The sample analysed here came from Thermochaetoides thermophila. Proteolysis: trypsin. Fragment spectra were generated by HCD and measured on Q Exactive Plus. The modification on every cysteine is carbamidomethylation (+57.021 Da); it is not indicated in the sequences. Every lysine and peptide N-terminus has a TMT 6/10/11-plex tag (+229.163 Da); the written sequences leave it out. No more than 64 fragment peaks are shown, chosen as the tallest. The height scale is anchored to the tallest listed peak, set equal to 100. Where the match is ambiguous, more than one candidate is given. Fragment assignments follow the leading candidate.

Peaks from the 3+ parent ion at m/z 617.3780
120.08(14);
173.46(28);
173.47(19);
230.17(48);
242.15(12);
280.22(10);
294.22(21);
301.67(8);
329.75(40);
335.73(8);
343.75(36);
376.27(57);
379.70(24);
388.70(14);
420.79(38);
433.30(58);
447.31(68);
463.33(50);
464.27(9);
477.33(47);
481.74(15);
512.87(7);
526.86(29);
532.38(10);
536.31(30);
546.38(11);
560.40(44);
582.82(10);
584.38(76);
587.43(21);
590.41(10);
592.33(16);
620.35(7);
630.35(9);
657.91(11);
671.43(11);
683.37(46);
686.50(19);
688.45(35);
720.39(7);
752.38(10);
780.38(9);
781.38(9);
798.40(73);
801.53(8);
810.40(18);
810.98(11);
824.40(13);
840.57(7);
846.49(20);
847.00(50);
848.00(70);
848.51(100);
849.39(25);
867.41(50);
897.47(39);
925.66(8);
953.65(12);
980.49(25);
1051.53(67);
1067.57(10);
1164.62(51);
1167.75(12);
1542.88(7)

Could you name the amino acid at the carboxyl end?
Lysine, i.e. K.

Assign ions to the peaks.
584.38 -> b7 2+; 798.40 -> y4; 376.27 -> y1; 1164.62 -> y8; 230.17 -> intact tag; 477.33 -> b5 2+; 683.37 -> y3; 897.47 -> y5; 420.79 -> b4 2+; 343.75 -> b2 2+; 536.31 -> y2; 526.86 -> b6 2+; 587.43 -> b1; 294.22 -> b1 2+; 686.50 -> b2; 120.08 -> imm(F); 953.65 -> b5; 1167.75 -> b7; 657.91 -> b8 2+; 1067.57 -> y7; 582.82 -> y8 2+; 925.66 -> a5; 840.57 -> b4

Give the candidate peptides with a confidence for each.
KVPGIVDFCK
Certainty: 0.99
Runners-up: none
Another precursor seems to contribute: TTTSCSLAIQLAK (3+), giving 447.31 -> y2; 560.40 -> y3; 620.35 -> b4; 688.45 -> y4; 780.38 -> b5; 801.53 -> y5; 867.41 -> b6; 980.49 -> b7; 1051.53 -> b8